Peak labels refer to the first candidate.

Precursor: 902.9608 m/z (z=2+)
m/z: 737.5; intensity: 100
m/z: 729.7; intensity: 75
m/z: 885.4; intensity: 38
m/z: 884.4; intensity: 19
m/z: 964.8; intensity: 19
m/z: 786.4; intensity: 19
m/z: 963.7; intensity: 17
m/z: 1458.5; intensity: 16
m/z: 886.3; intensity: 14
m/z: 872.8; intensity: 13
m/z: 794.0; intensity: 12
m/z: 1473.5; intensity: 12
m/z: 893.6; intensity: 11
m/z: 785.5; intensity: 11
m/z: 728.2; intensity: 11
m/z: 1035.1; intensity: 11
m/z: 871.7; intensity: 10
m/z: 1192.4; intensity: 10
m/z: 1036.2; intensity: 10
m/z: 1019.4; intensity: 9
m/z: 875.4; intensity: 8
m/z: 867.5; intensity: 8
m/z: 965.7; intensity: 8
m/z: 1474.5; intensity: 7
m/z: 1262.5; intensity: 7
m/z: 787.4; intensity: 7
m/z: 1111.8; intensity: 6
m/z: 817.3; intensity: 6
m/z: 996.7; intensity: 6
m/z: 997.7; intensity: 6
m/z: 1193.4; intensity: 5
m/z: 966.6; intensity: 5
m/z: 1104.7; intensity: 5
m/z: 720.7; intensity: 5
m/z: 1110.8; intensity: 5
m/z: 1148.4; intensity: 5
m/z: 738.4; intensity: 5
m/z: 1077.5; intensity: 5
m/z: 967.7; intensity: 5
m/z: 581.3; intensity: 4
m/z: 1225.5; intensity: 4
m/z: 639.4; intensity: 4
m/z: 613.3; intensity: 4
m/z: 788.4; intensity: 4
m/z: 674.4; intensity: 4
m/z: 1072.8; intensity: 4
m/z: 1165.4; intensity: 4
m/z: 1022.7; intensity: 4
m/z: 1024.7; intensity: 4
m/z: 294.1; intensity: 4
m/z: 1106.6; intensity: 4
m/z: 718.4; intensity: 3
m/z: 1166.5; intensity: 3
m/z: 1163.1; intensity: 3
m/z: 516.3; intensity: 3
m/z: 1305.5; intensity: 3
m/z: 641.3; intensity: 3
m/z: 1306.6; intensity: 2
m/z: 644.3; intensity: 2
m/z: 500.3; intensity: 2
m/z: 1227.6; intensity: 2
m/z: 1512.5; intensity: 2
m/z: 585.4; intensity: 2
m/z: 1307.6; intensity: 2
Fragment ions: {"y2": 294.1, "y5": 639.4, "y6": 786.4, "y9": 1077.5, "y10": 1192.4, "y11": 1305.5, "y13": 1473.5, "y13(2+)": 737.5, "y14(2+)": 794.0, "y15(2+)": 867.5, "b5": 500.3, "b6": 613.3, "b7": 728.2, "b10": 1019.4, "b11-H2O": 1148.4, "a6": 585.4, "precursor-H2O(2+)": 893.6, "y10+i": 1193.4, "y11+i": 1306.6, "y13+i": 1474.5}
Assignment: AFIPAIDSFGFETDLR[Label:13C(6)] (secure, 99%)
PTMs: a heavy SILAC label on R16; Chemical formula: C78[13C]6H123N19O25; Calculated monoisotopic mass: 1803.9139 Da; Precursor error: -3.8 ppm; Explained intensity: 37%; Backbone bonds with an ion: 9 of 15; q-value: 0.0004; Protein's organism: Homo sapiens; Observed mass: 1803.907 Da

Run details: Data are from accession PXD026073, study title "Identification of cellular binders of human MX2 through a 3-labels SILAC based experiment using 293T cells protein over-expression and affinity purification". organism=Homo sapiens. Sample details: strain: 293T; material: cell lysate; extract: streptavidin affinity purification. Protein cleavage by trypsin. Mass spectrometer used: LTQ Orbitrap Velos. Fragment tolerance: 0.5 m/z.